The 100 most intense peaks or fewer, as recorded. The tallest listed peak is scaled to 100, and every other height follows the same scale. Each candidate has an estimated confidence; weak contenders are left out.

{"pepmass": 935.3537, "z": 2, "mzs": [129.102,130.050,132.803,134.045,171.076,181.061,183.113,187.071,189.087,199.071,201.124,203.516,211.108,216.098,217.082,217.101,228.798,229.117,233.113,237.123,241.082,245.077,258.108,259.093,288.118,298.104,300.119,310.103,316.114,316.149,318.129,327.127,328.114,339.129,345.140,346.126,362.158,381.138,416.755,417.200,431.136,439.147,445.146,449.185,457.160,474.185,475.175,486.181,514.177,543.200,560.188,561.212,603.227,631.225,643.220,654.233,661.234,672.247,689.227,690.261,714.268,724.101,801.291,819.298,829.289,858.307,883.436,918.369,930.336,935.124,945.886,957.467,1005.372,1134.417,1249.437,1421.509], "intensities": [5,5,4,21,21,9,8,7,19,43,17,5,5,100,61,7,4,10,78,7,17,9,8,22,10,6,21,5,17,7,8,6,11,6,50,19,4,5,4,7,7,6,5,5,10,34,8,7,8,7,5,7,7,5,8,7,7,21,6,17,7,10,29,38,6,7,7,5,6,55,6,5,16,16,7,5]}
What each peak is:
134.045  y1 +D
233.113  y2 +V
362.158  y3 +E
449.185  y4 +S
216.098  b2 +SQ
345.140  b3 +E
474.185  b4 +E
561.212  b5 +S
690.261  b6 +E
819.298  b7 +E
1005.372  b9 +GE
1134.417  b10 +E
1249.437  b11 +D
1421.509  b13 +AT
199.071  b2-NH3
327.127  b3-H2O
328.114  b3-NH3
457.160  b4-NH3
543.200  b5-H2O
672.247  b6-H2O
801.291  b7-H2O
858.307  b8-H2O
171.076  int. TS-H2O
187.071  int. EG
189.087  int. TS
201.124  int. EV-CO
211.108  int. EV-H2O
217.082  int. ES
229.117  int. EV
241.082  int. EE-H2O
245.077  int. ED
258.108  int. QE
259.093  int. EE
288.118  int. DAT
298.104  int. EEG-H2O
300.119  int. TSE-H2O
316.114  int. EEG
316.149  int. SEV
318.129  int. TSE
346.126  int. EES
417.200  int. TSEV
217.101  b2 isotope
Best hit: SQEESEEGEEDATSEVD 99%
PTMs: none
Monoisotopic mass: 1868.6919 Da
Precursor mass error: +0.5 ppm
Matched intensity: 76%
Bond coverage: 13 of 16
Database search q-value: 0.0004
Taxon: Homo sapiens
Cleavage: one end was not made by the enzyme

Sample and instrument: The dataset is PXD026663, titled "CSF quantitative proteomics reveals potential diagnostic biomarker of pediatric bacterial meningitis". The sample analysed here came from Homo sapiens. Label-free proteomics of cerebrospinal fluid from children with bacterial meningitis, viral meningitis and non-infected hospital controls. The aim is to find proteins that distinguish bacterial meningitis from the other groups as diagnostic biomarkers. Recorded for this sample: material: cerebrospinal fluid. Digestion of the proteins employed trypsin. The measurements were made on Q Exactive. Fragments with a clear isotope pattern were recalculated as singly charged ions.